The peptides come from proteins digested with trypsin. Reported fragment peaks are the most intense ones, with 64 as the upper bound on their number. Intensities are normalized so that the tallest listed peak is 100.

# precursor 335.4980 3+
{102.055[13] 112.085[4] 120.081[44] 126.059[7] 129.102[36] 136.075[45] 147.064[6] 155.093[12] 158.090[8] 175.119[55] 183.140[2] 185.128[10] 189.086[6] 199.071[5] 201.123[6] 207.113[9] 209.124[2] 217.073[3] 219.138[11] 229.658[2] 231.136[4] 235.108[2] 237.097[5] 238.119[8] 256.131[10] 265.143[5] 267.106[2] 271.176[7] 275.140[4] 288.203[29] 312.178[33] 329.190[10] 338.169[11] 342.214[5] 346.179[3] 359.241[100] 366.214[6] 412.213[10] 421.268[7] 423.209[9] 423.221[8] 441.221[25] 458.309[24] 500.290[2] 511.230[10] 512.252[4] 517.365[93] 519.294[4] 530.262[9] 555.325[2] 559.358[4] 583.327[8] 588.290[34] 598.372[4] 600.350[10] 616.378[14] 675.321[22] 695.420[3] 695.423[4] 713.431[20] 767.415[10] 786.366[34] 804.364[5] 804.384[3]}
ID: SIESFEHR
Reliability: secure
Modifications: none
Precursor mass error: -0.1 ppm
Matched intensity: 27%
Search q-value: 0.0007
Precursor neutral mass: 1003.472 Da
Stretches of unproven order: S1-I2
What each peak is:
- 175.119: y(1)
- 312.178: y(2)
- 441.221: y(3)
- 588.290: y(4)
- 675.321: y(5)
- 804.364: y(6)
- 201.123: b(2)
- 423.209: y(3)-H2O
- 102.055: immonium E
- 120.081: immonium F